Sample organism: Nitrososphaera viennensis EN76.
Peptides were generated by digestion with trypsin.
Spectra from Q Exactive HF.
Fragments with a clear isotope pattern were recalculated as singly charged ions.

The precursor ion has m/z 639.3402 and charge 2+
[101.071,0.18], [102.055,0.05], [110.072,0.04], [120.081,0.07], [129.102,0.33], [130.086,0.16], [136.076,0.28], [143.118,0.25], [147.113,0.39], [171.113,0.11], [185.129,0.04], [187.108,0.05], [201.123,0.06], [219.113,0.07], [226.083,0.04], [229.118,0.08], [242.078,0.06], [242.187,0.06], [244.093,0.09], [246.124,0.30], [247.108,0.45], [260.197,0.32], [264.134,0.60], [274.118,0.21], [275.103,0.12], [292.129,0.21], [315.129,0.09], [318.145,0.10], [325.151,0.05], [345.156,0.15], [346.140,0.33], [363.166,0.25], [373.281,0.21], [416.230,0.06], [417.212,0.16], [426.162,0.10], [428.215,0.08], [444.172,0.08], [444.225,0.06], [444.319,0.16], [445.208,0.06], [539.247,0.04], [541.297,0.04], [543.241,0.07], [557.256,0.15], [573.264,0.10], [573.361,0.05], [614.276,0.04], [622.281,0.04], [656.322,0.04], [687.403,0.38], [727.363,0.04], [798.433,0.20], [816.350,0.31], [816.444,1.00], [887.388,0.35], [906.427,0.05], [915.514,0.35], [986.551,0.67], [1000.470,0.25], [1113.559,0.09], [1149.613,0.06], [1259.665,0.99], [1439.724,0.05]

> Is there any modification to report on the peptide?
The answer is no.

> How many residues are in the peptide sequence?
A total of 11 residues.

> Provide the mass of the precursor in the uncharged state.
It comes to 1276.666 Da, via (m/z − 1.00728) × 2.

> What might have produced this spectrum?
QYAVENEALLK
Probability: 0.99

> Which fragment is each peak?
101.071 (a1) | 102.055 (imm E) | 129.102 (y1-H2O) | 130.086 (y1-NH3) | 136.076 (imm Y) | 143.118 (int(AV-CO)) | 147.113 (y1) | 171.113 (int(AV)) | 185.129 (int(AL)) | 201.123 (int(VE-CO)) | 226.083 (int(EN-H2O)) | 229.118 (int(VE)) | 242.187 (y2-H2O) | 244.093 (int(EN)) | 260.197 (y2) | 264.134 (a2) | 274.118 (b2-H2O) | 275.103 (b2-NH3) | 292.129 (b2) | 315.129 (int(NEA)) | 345.156 (b3-H2O) | 346.140 (b3-NH3) | 363.166 (b3) | 373.281 (y3) | 428.215 (int(NEAL)) | 444.172 (int(ENEA)) | 444.225 (b4-H2O) | 444.319 (y4) | 445.208 (b4-NH3) | 573.264 (b5-H2O) | 573.361 (y5) | 687.403 (y6) | 798.433 (y7-H2O) | 816.350 (b7-H2O) | 816.444 (y7) | 887.388 (b8-H2O) | 915.514 (y8) | 986.551 (y9) | 1000.470 (b9-H2O) | 1113.559 (b10-H2O) | 1149.613 (y10)